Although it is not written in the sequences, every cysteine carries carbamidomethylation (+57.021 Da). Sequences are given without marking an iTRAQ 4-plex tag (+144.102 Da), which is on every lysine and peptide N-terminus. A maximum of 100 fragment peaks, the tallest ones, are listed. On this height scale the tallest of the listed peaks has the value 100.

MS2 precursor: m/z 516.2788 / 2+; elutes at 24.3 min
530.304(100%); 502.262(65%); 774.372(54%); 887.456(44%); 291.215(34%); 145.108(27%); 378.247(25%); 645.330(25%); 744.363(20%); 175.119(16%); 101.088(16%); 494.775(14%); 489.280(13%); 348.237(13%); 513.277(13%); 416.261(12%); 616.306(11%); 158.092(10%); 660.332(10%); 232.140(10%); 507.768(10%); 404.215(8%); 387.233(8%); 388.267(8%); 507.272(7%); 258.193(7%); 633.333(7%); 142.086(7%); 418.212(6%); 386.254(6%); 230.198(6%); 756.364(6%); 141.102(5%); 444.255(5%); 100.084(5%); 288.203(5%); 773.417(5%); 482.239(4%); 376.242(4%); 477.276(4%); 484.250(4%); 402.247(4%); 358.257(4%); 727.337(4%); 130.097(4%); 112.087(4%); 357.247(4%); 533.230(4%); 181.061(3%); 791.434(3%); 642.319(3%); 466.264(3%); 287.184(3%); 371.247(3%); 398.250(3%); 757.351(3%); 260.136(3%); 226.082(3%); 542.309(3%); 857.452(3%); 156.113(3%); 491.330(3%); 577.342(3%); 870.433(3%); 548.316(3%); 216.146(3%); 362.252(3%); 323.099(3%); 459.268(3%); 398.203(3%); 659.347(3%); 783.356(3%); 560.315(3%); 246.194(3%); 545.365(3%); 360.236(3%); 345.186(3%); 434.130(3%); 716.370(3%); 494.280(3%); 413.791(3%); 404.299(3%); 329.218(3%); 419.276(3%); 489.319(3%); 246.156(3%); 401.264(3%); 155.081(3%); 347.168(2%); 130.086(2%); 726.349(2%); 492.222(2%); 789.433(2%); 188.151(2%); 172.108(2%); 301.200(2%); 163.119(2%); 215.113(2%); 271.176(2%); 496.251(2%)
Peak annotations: imm R-NH3 at 112.087; tag ion at 145.108; y1-NH3 at 158.092; y1 at 175.119; a1 at 230.198; b1 at 258.193; y2-NH3 at 271.176; y2 at 288.203; b2 at 387.233; y3-H2O at 398.250; y3 at 416.261; b3-H2O at 484.250; b3 at 502.262; precursor-H2O++ at 507.272; precursor-NH3++ at 507.768; y4-NH3 at 513.277; y4 at 530.304; b4 at 616.306; y5 at 645.330; a5 at 716.370; b5-H2O at 726.349; b5-NH3 at 727.337; b5 at 744.363; y6-H2O at 756.364; y6-NH3 at 757.351; y6 at 774.372; b6 at 857.452
Interpretation: IEDNQIR - 90%
PTMs: only the fixed ones
Calculated mass: 1030.5529 Da
Bonds covered: 6 of 6
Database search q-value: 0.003
From protein: Adipocyte enhancer-binding protein 1 (AEBP1, Q8IUX7)
Position in protein: 395-401
Species: Homo sapiens
Observed mass: 1030.543 Da
Stretches of unproven order: none

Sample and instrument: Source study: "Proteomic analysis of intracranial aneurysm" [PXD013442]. The sample originates from Homo sapiens. Protease: trypsin. MS2 spectra: HCD, acquired on LTQ Orbitrap.